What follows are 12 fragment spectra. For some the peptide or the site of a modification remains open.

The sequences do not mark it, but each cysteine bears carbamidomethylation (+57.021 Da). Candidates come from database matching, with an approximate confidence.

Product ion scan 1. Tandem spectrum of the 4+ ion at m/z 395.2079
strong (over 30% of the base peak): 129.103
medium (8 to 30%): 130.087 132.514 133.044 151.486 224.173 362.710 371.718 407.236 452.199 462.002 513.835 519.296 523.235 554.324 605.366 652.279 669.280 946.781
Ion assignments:
- y6, 605.366
- y7++ +H, 371.718
- y8++ +A, 407.236
- b3 +KYC, 452.199
- b4 +A, 523.235
- b5 +E, 652.279
- y1-H2O, 129.103
- y1-NH3, 130.087
- y7-H2O++, 362.710
- y10-H2O++, 519.296
- immonium C(cam), 133.044
Peptide: KYCAEIAHGVSSKK (prob. 0.90)
Precursor error: -0.4 ppm; Intensity explained: 73%; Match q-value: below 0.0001; Species: Trichoplusia ni; Neutral mass: 1576.802 Da; Order taken from the database: K1-C3, G9-K14

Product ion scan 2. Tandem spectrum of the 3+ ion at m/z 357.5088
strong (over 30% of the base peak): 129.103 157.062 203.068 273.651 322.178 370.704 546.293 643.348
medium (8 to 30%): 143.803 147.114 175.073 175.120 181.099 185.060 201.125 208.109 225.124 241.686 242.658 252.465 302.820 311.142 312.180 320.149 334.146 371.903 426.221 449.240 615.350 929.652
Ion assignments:
- y1 +R, 175.120
- y2 +H, 312.180
- y3 +H, 449.240
- y3++, 225.124
- y4 +P, 546.293
- y4++, 273.651
- y5 +P, 643.348
- y5++, 322.178
- y6++ +P, 370.704
- b2 +SD, 203.068
- y7-NH3++, 426.221
- a2, 175.073
Peptide: SDQPPPHHR (prob. 0.99)
Precursor error: -0.7 ppm; Intensity explained: 56%; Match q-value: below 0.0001; Species: Trichoplusia ni; Neutral mass: 1069.505 Da; Order taken from the database: S1-D2

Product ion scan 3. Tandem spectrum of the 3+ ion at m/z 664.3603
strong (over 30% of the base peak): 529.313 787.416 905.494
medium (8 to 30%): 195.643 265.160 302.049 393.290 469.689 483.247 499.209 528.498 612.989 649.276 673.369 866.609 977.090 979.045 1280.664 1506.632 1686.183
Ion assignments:
- y5, 529.313
- y5++, 265.160
- y7 +GS, 673.369
- y8 +N, 787.416
- b9, 905.494
Peptide: DGINVGHVLLSVNGSPVTGR (prob. 0.60); or anything else (prob. 0.40)
Neutral mass: 1990.059 Da

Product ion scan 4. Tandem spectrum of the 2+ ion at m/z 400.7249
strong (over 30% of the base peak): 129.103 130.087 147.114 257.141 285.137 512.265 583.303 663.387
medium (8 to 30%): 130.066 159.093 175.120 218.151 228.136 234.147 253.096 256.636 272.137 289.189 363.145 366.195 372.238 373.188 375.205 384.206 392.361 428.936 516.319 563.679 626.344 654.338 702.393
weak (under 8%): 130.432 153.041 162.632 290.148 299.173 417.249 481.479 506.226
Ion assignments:
- y1 +K, 147.114
- y2 +A, 218.151
- y3 +A, 289.189
- y4 +Q, 417.249
- y5 +V, 516.319
- y6 +F, 663.387
- b2 +HF, 285.137
- b3 +V, 384.206
- b4 +Q, 512.265
- b4++, 256.636
- b5 +A, 583.303
- b6 +A, 654.338
- y1-H2O, 129.103
- y1-NH3, 130.087
- b3-H2O, 366.195
- a2, 257.141
- a6, 626.344
- int VQ, 228.136
- int VQA, 299.173
- int FVQ, 375.205
Peptide: HFVQAAK (prob. 0.99)
Precursor error: +1.5 ppm; Intensity explained: 74%; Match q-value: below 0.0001; Species: Trichoplusia ni; Neutral mass: 799.435 Da; Order taken from the database: none

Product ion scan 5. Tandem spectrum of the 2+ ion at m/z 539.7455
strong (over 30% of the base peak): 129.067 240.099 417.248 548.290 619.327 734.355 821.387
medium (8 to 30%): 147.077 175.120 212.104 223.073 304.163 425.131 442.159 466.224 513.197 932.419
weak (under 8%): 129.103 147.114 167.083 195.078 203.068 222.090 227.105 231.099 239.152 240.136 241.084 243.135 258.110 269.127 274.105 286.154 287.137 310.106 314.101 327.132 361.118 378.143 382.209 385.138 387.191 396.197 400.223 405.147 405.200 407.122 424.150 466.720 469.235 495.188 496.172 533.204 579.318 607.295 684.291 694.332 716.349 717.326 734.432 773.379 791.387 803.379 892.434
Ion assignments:
- y1 +R, 175.120
- y2 +E, 304.163
- y3 +L, 417.248
- y4 +M, 548.290
- y5 +A, 619.327
- y6 +D, 734.355
- y7 +S, 821.387
- b2 +EQ, 258.110
- y2-H2O, 286.154
- y2-NH3, 287.137
- y3-NH3, 400.223
- y6-H2O, 716.349
- y6-NH3, 717.326
- y7-H2O, 803.379
- y8-NH3, 932.419
- y8-H2O++, 466.224
- b2-H2O, 240.099
- b2-NH3, 241.084
- b3-H2O, 327.132
- b4-H2O, 442.159
- b5-H2O, 513.197
- int SD, 203.068
- int LE, 243.135
- int SDA, 274.105
- int SDAM, 405.147
Peptide: EQSDAMLER (prob. 0.99)
Precursor error: +0.3 ppm; Intensity explained: 69%; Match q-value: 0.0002; Species: Trichoplusia ni; Neutral mass: 1077.476 Da; Order taken from the database: E1-Q2

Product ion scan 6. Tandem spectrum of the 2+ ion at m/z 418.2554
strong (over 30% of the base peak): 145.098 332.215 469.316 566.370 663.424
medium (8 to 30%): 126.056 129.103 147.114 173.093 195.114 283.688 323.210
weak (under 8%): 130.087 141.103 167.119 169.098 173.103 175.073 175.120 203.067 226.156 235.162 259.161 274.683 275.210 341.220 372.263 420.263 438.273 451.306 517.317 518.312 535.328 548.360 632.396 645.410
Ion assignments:
- y1 +K, 147.114
- y2 +K, 275.210
- y3 +P, 372.263
- y4 +P, 469.316
- y4++, 235.162
- y5 +P, 566.370
- y5++, 283.688
- y6 +P, 663.424
- y6++, 332.215
- b2 +TA, 173.093
- y1-H2O, 129.103
- y1-NH3, 130.087
- y4-H2O, 451.306
- a2, 145.098
- int AP-CO, 141.103
- int PP-CO, 167.119
- int AP, 169.098
- int PP, 195.114
- int PK, 226.156
- int PPK, 323.210
- int PPPK, 420.263
- int PPPPK, 517.317
Peptide: TAPPPPKK (prob. 0.99)
Precursor error: -0.1 ppm; Intensity explained: 91%; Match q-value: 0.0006; Species: Trichoplusia ni; Neutral mass: 834.496 Da; Order taken from the database: T1-A2

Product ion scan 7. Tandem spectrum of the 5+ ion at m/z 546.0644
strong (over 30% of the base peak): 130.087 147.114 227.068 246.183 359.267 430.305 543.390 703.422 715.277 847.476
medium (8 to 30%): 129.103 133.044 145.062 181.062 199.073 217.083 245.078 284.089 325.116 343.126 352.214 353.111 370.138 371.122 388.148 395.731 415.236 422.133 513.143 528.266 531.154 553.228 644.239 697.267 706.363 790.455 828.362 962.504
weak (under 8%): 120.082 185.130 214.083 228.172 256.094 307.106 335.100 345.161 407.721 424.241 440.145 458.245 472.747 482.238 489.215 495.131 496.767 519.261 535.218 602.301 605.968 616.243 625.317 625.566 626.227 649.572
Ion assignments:
- y6++, 407.721
- y11++, 706.363
- y14+++ +FEQ, 605.968
- b4-NH3, 482.238
- immonium F, 120.082
Peptide: DNLRPEGEFEQPKQDEWRPAER (prob. 0.60); or anything else (prob. 0.40)
Neutral mass: 2725.286 Da

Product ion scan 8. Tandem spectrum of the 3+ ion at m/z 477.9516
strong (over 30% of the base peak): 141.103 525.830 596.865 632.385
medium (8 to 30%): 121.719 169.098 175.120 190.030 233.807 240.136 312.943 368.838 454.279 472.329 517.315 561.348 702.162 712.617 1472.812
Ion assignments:
- y1 +R, 175.120
- y4 +ALL, 472.329
- y9++, 525.830
- y10++ +A, 561.348
- y11++ +A, 596.865
- y12++ +A, 632.385
- y13+++ +P, 454.279
- b2 +AP, 169.098
- b3 +A, 240.136
- y9-NH3++, 517.315
- a2, 141.103
Peptide: APAAAPPLRDALLR (prob. 0.90)
Precursor error: -2.0 ppm; Intensity explained: 82%; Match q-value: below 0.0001; Species: Trichoplusia ni; Neutral mass: 1430.833 Da; Order taken from the database: P6-D10, A11-L13

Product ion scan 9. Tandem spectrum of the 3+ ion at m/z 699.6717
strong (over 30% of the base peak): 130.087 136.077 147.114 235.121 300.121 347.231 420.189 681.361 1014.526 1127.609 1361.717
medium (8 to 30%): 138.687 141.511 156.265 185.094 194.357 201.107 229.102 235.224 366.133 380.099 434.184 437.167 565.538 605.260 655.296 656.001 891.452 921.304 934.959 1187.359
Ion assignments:
- y1 +K, 147.114
- y3 +SL, 347.231
- y8, 1014.526
- y9 +I, 1127.609
- y11 +PH, 1361.717
- y11++, 681.361
- y15++, 891.452
- y16++ +S, 934.959
- y17+++ +P, 656.001
- b2 +MP, 229.102
- y1-NH3, 130.087
- a2, 201.107
- int PS, 185.094
- int PH, 235.121
- int PSD, 300.121
- int SDY, 366.133
- int SDYA, 437.167
- int PSDYAA, 605.260
- immonium Y, 136.077
Peptide: MPSDYAAPHIFEYVESLK (prob. 0.90)
Precursor error: +0.4 ppm; Intensity explained: 74%; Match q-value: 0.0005; Species: Trichoplusia ni; Neutral mass: 2095.993 Da; Order taken from the database: D4-A7, P8-H9, F11-E15, S16-L17

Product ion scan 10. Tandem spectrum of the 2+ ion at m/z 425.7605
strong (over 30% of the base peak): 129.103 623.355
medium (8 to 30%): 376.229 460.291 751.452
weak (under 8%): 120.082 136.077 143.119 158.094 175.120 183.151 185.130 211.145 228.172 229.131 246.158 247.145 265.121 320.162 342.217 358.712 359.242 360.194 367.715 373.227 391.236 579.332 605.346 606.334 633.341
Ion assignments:
- y1 +R, 175.120
- y2 +A, 246.158
- y3 +L, 359.242
- y4 +T, 460.291
- y5 +Y, 623.355
- y6 +K, 751.452
- y6++, 376.229
- b2 +VK, 228.172
- b3 +Y, 391.236
- y1-NH3, 158.094
- y2-NH3, 229.131
- y3-NH3, 342.217
- y5-H2O, 605.346
- y5-NH3, 606.334
- y6-NH3++, 367.715
- b2-NH3, 211.145
- b3-H2O, 373.227
- int LA, 185.130
- int YT, 265.121
- immonium Y, 136.077
Peptide: VKYTLAR (prob. 0.99)
Precursor error: -0.9 ppm; Intensity explained: 61%; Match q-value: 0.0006; Species: Trichoplusia ni; Neutral mass: 849.506 Da; Order taken from the database: none

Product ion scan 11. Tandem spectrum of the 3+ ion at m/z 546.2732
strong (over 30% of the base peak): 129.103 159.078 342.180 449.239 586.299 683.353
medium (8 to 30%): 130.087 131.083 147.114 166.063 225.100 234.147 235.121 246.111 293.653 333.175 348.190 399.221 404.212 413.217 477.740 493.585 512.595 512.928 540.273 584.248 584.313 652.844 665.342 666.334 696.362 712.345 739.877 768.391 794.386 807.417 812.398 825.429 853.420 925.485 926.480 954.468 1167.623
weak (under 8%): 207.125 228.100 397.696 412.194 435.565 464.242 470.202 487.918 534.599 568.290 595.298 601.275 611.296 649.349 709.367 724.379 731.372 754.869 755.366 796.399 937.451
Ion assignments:
- y1 +K, 147.114
- y2 +S, 234.147
- y3 +N, 348.190
- y4 +T, 449.239
- y5 +H, 586.299
- y5++, 293.653
- y6 +P, 683.353
- y6++, 342.180
- y7 +E, 812.398
- y8 +L, 925.485
- y10 +NK, 1167.623
- y10++, 584.313
- y11++ +H, 652.844
- y12++ +S, 696.362
- y13++ +S, 739.877
- y13+++, 493.585
- y14++ +G, 768.391
- y14+++, 512.595
- b2 +TG, 159.078
- b3 +S, 246.111
- b5 +SH, 470.202
- b6 +N, 584.248
- b7 +K, 712.345
- b8 +L, 825.429
- b8++, 413.217
- b9 +E, 954.468
- b9++, 477.740
- y1-H2O, 129.103
- y1-NH3, 130.087
- y5-H2O, 568.290
- y6-H2O, 665.342
- y6-H2O++, 333.175
- y7-H2O, 794.386
- y7-H2O++, 397.696
- b3-H2O, 228.100
- b8-H2O, 807.417
- b8-H2O++, 404.212
- b9-NH3, 937.451
- a2, 131.083
- a9, 926.480
- precursor-H2O+++, 540.273
- int PH-CO, 207.125
- int SH, 225.100
- int PH, 235.121
- y14+++ iso1, 512.928
Peptide: TGSSHNKLEPHTNSK (prob. 0.99)
Precursor error: +0.8 ppm; Intensity explained: 86%; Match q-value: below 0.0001; Species: Trichoplusia ni; Neutral mass: 1635.798 Da; Order taken from the database: none

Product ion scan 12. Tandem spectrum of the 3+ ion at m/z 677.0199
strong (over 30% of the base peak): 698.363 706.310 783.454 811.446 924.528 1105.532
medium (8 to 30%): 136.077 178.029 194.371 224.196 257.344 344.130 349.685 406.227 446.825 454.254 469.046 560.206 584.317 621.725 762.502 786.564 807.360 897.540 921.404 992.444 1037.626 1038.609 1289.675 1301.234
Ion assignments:
- y6, 706.310
- y7 +T, 807.360
- y8 +N, 921.404
- y9 +A, 992.444
- y10 +I, 1105.532
- b5, 584.317
- b6 +N, 698.363
- b6++, 349.685
- b7 +I, 811.446
- b7++, 406.227
- b8 +L, 924.528
- b9 +I, 1037.626
- b8-NH3++, 454.254
- a7, 783.454
- int PMD, 344.130
- int PMDTD, 560.206
Peptide: RLENANILIANTPMDTDK (prob. 0.90)
Precursor error: +3.4 ppm; Intensity explained: 78%; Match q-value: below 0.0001; Species: Trichoplusia ni; Neutral mass: 2028.038 Da; Order taken from the database: R1-A5, P13-K18

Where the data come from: Taxonomy: Trichoplusia ni. Sample conditions: strain: High Five cells; material: purified recombinant human UBR4/KCMF1/CALM1 complex with copurified insect proteins; extract: HisTrap affinity and size-exclusion purification. Digestion was done with trypsin. How were the spectra acquired? On Orbitrap Exploris 480, using HCD.